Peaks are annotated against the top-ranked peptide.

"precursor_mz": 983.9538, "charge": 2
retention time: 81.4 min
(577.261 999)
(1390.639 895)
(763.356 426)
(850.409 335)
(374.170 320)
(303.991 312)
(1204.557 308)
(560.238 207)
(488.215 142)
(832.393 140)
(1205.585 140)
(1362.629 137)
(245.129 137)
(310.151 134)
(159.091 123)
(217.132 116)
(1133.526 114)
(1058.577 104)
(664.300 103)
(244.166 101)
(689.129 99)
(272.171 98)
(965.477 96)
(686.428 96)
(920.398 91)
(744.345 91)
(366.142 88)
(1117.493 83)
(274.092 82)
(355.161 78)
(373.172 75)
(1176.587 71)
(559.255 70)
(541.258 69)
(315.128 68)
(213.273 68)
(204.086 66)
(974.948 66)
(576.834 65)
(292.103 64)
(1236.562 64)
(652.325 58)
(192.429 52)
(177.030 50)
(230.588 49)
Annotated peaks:
577.26: y5
1117.49: y10
310.15: b3
664.30: b7
850.41: b9
1133.53: b12
1204.56: b13
1390.64: b14
744.35: b15++
315.13: y3-H2O
559.26: y5-H2O
560.24: y5-NH3
832.39: b9-H2O
974.95: precursor-H2O++
217.13: internal PF-CO
245.13: internal PF
355.16: internal PADA
373.17: internal DAVS
374.17: internal PFE
488.22: internal PFEN
541.26: internal PADAVS
159.09: imm W
Call: TAHPADAVSPGEAWPFENA
Certainty: 0.90
PTMs: none; Elemental formula: C88H123N23O29; Calculated mass: 1965.8857 Da; Precursor error: +3.7 ppm; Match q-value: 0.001; From protein: CCDC9 protein (CCDC9, A5D7J9); Residues the ladder does not order: T1-H3, P4-A7, V8-S9, P10-E12, F16-A19

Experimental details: This sample is of Bos taurus origin. Digestion protease: trypsin. Mass spectrometer Q Exactive, fragmentation HCD.